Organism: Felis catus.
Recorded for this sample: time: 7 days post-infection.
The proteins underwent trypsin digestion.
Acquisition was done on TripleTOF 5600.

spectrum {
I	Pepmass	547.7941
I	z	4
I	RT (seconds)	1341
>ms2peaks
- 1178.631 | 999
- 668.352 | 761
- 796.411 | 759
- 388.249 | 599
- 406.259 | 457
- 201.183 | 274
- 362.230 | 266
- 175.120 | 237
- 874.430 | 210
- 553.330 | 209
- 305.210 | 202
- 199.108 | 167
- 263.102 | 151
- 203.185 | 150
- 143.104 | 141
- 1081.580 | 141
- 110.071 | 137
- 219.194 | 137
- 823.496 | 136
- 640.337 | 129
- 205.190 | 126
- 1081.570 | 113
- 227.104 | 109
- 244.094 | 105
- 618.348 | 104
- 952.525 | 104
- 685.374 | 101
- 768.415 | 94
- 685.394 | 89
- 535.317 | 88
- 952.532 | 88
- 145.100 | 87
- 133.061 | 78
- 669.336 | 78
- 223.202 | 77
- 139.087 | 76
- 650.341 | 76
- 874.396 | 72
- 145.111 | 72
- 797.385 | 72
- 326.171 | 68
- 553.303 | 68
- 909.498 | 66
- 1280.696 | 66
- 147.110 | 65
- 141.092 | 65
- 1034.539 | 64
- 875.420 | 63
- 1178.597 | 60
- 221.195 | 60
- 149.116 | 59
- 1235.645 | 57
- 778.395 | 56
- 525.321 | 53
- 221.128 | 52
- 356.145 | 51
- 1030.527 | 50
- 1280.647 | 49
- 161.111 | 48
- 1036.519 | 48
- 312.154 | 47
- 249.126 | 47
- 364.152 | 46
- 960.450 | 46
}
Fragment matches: 175.12 = y1, 823.50 = y4, 952.53 = y5, 1081.58 = y6, 1178.63 = y7, 640.34 = y8(2+), 406.26 = b1, 553.33 = b2, 668.35 = b3, 796.41 = b4, 909.50 = b5, 535.32 = b2-H2O, 650.34 = b3-H2O, 778.40 = b4-H2O, 768.42 = a4, 199.11 = int. TP, 227.10 = int. PE, 244.09 = int. DQ, 263.10 = int. FD, 356.15 = int. PEE, 305.21 = whole tag
Likeliest peptide: (itraq8)-TFDQLTPEESK(itraq8)ER (99%)
PTMs: an iTRAQ 8-plex tag on the N-terminus and an iTRAQ 8-plex tag on K11; Calculated mass: 2187.1633 Da; Precursor mass error: -7.3 ppm; Bonds covered: 10 of 12; Taxon: Felis catus; Measured neutral mass: 2187.147 Da; Order not fixed by the main ion series: S10-E12